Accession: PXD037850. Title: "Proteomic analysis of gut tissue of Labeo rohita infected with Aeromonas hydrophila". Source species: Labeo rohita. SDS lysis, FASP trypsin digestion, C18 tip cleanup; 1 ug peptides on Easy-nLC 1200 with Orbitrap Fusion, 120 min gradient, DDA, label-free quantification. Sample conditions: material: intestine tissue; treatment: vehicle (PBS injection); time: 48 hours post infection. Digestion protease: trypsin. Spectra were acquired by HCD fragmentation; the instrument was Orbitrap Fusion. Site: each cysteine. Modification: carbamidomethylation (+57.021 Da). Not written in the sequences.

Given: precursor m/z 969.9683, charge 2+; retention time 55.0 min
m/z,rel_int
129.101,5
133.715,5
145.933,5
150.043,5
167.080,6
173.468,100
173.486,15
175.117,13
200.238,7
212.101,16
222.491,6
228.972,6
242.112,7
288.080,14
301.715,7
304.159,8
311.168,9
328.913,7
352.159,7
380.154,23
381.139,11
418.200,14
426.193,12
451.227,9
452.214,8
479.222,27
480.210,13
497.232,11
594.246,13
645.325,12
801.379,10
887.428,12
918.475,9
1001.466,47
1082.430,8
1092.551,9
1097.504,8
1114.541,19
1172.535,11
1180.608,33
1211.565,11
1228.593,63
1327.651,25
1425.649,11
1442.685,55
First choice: EGPNVDVNINNQNLNER (prob. 0.99)
Bonds covered: 10 of 16 | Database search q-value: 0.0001 | Species: Labeo rohita | Precursor neutral mass: 1937.922 Da
Annotated peaks: 175.117 = y1; 304.159 = y2; 418.200 = y3; 645.325 = y5; 887.428 = y7; 1001.466 = y8; 1114.541 = y9; 1228.593 = y10; 1327.651 = y11; 1442.685 = y12; 497.232 = b5; 1211.565 = y10-NH3; 1425.649 = y12-NH3; 380.154 = b4-H2O; 381.139 = b4-NH3; 479.222 = b5-H2O; 594.246 = b6-H2O; 212.101 = int PN; 311.168 = int PNV; 426.193 = int PNVD